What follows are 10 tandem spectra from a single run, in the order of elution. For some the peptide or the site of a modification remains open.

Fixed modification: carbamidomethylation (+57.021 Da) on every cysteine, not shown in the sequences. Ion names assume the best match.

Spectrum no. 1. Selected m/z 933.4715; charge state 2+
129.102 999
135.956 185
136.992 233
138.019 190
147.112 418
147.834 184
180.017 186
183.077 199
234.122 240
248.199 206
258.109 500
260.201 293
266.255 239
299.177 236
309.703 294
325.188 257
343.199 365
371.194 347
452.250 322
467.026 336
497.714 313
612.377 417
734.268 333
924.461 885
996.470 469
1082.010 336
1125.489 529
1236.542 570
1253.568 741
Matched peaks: 147.11 (y1) | 452.25 (y4) | 996.47 (y9) | 1125.49 (y10) | 1253.57 (y11) | 258.11 (b3) | 371.19 (b4) | 612.38 (b6) | 129.10 (y1-H2O) | 1236.54 (y11-NH3) | 183.08 (b2-H2O) | 343.20 (a4) | 924.46 (parent-NH3^2+)
Ranking:
- EAGIKIQEETAQDSAFK with an M+1 precursor, probability 0.90
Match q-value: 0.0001; Source protein: Electron transfer flavoprotein small subunit (etfB, B0MCQ5)

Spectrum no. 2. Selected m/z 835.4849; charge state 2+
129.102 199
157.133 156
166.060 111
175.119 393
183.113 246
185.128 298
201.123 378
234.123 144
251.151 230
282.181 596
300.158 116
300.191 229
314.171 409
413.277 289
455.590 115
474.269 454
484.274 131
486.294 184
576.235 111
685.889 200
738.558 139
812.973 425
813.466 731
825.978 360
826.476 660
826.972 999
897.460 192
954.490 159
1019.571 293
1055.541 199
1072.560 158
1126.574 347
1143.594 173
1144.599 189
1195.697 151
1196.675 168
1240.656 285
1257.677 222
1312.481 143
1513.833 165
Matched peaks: 175.12 (y1) | 474.27 (y4) | 1072.56 (y9) | 1143.59 (y10) | 201.12 (b2) | 300.19 (b3) | 413.28 (b4) | 1195.70 (b11) | 897.46 (y7-NH3) | 954.49 (y8-NH3) | 1055.54 (y9-NH3) | 1126.57 (y10-NH3) | 183.11 (b2-H2O) | 282.18 (b3-H2O) | 825.98 (parent-H2O^2+) | 826.48 (parent-NH3^2+) | 157.13 (internal IA-CO) | 185.13 (internal IA) | 826.97 (parent-NH3^2+ M+1) | 1144.60 (y10 M+1)
Ranking:
- VTVLIATGFHRPTTR with an M+1 precursor, probability 0.99
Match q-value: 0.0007; Source protein: Uncharacterized protein (ANACAC_01344, B0MCQ2)

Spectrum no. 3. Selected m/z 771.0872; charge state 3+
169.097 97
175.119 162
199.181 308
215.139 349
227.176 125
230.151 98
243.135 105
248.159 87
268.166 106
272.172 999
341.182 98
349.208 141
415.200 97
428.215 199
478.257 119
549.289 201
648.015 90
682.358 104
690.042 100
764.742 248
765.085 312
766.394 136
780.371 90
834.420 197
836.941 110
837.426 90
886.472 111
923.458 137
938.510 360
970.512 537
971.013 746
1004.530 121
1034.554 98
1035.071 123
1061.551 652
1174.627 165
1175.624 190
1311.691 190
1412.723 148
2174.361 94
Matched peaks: 248.16 (y2) | 349.21 (y3) | 478.26 (y4) | 549.29 (y5) | 834.42 (y8) | 1004.53 (y10) | 1061.55 (y11) | 1174.63 (y12) | 1311.69 (y13) | 1412.72 (y14) | 836.94 (y16^2+) | 886.47 (y17^2+) | 970.51 (y19^2+) | 1034.55 (y20^2+) | 690.04 (y20^3+) | 243.14 (b2) | 230.15 (y2-H2O) | 938.51 (y19-CH4SO^2+) | 215.14 (a2) | 764.74 (parent-H2O^3+) | 765.09 (parent-NH3^3+) | 169.10 (internal PA) | 268.17 (internal PAV) | 415.20 (internal PAVM[+15.9949]) | 971.01 (y19^2+ M+1) | 1175.62 (y12 M+1)
Ranking:
- EIKPAVM[+15.9949]ITHIGGIDAVAETTK with an M+1 precursor, probability 0.98
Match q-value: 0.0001; Source protein: GroES-like protein (ANACAC_00867, B0MBE0)

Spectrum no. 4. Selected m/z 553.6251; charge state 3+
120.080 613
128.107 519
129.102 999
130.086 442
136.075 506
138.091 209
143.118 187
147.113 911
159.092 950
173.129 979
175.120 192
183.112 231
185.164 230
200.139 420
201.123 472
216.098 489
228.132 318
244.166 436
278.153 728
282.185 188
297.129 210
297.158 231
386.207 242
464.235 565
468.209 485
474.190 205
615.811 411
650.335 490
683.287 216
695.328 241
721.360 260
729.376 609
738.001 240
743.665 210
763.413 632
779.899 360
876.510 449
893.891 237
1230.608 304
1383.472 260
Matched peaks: 147.11 (y1) | 278.15 (y2) | 464.24 (y3) | 650.34 (y5) | 763.41 (y6) | 876.51 (y7) | 1230.61 (y10) | 615.81 (y10^2+) | 729.38 (y12^2+) | 779.90 (y13^2+) | 201.12 (b2) | 129.10 (y1-H2O) | 130.09 (y1-NH3) | 183.11 (b2-H2O) | 297.16 (b3-H2O) | 173.13 (a2) | 200.14 (internal NL-CO) | 216.10 (internal TN) | 228.13 (internal NL) | 386.21 (internal TNLG) | 159.09 (imm. W)
Ranking:
- VTNLGCHILSVWMK with an M+1 precursor, probability 0.99
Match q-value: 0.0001; Source protein: Aldose 1-epimerase (ANACAC_01001, B0MBI0)

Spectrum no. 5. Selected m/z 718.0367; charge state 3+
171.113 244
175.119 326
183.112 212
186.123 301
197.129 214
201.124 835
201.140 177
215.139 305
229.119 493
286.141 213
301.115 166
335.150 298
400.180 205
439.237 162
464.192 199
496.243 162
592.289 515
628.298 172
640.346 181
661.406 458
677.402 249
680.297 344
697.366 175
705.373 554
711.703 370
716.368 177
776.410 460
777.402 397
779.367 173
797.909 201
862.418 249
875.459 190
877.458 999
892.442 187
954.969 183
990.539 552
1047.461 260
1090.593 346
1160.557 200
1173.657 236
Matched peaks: 175.12 (y1) | 335.15 (y2) | 464.19 (y3) | 592.29 (y4) | 705.37 (y5) | 776.41 (y6) | 877.46 (y7) | 439.24 (y7^2+) | 990.54 (y8) | 1047.46 (b9) | 1160.56 (b10) | 215.14 (a2) | 171.11 (internal LG) | 186.12 (internal GK)
Ranking:
- ELGKETEEMLITAIKECR with an M+2 precursor, probability 0.99
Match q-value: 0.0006; Source protein: ATP synthase subunit alpha (atpA, B0MFM7)

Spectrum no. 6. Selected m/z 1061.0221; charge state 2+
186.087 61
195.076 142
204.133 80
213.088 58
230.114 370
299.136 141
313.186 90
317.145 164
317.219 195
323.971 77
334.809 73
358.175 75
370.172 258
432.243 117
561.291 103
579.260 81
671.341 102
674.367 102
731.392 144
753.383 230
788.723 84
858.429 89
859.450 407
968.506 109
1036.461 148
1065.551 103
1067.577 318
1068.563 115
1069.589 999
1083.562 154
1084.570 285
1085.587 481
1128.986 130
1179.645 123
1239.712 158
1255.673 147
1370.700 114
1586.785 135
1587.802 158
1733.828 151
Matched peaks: 204.13 (y2) | 317.22 (y3) | 432.24 (y4) | 561.29 (y5) | 674.37 (y6) | 731.39 (y7) | 859.45 (y9) | 1085.59 (y11) | 1255.67 (y13) | 1370.70 (y14) | 1586.79 (y16) | 1733.83 (y17) | 230.11 (b2) | 317.15 (b3) | 1036.46 (b10) | 1067.58 (y11-H2O) | 1068.56 (y11-NH3) | 858.43 (y17-H2O^2+) | 213.09 (b2-NH3) | 299.14 (b3-H2O) | 370.17 (b4-H2O) | 186.09 (internal GAG)
Ranking:
- TQSAFSEDGLP[+15.9949]IGAGLEDLGK, probability 0.75
- another sequence or form, probability 0.25

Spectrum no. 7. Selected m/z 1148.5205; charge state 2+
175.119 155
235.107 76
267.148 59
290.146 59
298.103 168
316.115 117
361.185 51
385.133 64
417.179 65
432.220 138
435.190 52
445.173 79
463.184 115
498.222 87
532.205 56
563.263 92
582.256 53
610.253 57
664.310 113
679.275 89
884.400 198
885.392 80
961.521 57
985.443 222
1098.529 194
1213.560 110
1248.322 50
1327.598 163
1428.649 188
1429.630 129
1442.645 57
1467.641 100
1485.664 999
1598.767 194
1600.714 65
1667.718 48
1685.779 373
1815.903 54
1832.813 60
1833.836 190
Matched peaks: 175.12 (y1) | 290.15 (y2) | 361.19 (y3) | 432.22 (y4) | 563.26 (y5) | 664.31 (y6) | 884.40 (y8) | 985.44 (y9) | 1098.53 (y10) | 1213.56 (y11) | 1327.60 (y12) | 1428.65 (y13) | 1485.66 (y14) | 1598.77 (y15) | 1685.78 (y16) | 316.12 (b3) | 463.18 (b4) | 610.25 (b5) | 1467.64 (y14-H2O) | 298.10 (b3-H2O) | 445.17 (b4-H2O) | 679.28 (b6-H2O) | 435.19 (a4) | 582.26 (a5) | 235.11 (internal FS)
Ranking:
- EADFFSIGTNDLTGYTMAADR with an M+1 precursor, probability 0.99
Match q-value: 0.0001; Source protein: Phosphoenolpyruvate-protein phosphotransferase (ptsP, B0MJA7)

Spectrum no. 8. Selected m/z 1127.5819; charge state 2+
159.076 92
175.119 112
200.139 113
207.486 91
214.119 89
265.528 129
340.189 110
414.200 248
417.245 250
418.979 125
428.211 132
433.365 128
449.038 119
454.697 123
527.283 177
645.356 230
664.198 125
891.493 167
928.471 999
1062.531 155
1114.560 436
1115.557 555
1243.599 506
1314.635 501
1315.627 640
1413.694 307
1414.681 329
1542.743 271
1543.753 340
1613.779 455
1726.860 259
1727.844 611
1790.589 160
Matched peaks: 175.12 (y1) | 417.25 (y3) | 645.36 (y5) | 928.47 (y8) | 1114.56 (y9) | 1243.60 (y10) | 1314.64 (y11) | 1413.69 (y12) | 1542.74 (y13) | 1613.78 (y14) | 1726.86 (y15) | 414.20 (b4) | 527.28 (b5) | 214.12 (internal VN) | 1115.56 (y9 M+1) | 1543.75 (y13 M+1)
Ranking:
- EAVNILAEVAEWPGEIDLER with an M+1 precursor, probability 0.99
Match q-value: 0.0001; Source protein: ATP synthase epsilon chain (atpC, B0MFM4)

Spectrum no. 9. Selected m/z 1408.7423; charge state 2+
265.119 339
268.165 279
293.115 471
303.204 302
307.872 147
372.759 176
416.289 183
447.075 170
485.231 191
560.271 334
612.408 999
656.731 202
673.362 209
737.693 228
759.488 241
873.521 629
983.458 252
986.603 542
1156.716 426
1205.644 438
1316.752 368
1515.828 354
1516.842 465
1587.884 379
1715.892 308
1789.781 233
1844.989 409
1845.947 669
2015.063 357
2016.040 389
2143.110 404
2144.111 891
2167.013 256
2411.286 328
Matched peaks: 303.20 (y3) | 416.29 (y4) | 612.41 (y6) | 759.49 (y7) | 873.52 (y9) | 986.60 (y10) | 1156.72 (y12) | 1316.75 (y13) | 1515.83 (y15) | 1715.89 (y17) | 1844.99 (y18) | 2015.06 (y20) | 2143.11 (y22) | 1205.64 (y25^2+) | 293.12 (b2) | 673.36 (b6) | 485.23 (b4-H2O) | 265.12 (a2) | 268.17 (internal PAV) | 1516.84 (y15 M+1) | 2144.11 (y22 M+1)
Ranking:
- EYIPAVGAGIEEAAQCGILGGFPVLGVK with an M+1 precursor, probability 0.75
- EYIPAVGAGIEEAAQ[+0.9840]CGILGGFPVLGVK, probability 0.25
Source protein: Elongation factor G (fusA, B0MHE9)

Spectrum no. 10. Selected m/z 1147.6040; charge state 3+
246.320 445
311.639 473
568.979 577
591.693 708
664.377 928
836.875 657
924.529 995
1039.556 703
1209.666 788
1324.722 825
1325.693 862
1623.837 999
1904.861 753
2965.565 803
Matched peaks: 664.38 (y6) | 924.53 (y8) | 1039.56 (y9) | 1209.67 (y11) | 1623.84 (y15)
Ranking:
- VNLPSITEKDKSDIEFGLEN[+0.9840]GIDFIAASFIR with an M+1 precursor, probability 0.40
- VNLPSITEKDKSDIEFGLENGIDFIAASFIR with an M+2 precursor, probability 0.15
- another sequence or form, probability 0.45

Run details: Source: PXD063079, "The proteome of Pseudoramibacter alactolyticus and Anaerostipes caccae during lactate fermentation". Species listed for the study: Anaerostipes caccae and Pseudoramibacter alactolyticus. The sample: material: cells; time: mid-exponential phase. The peptides result from digestion with trypsin. Setup: Q Exactive, HCD.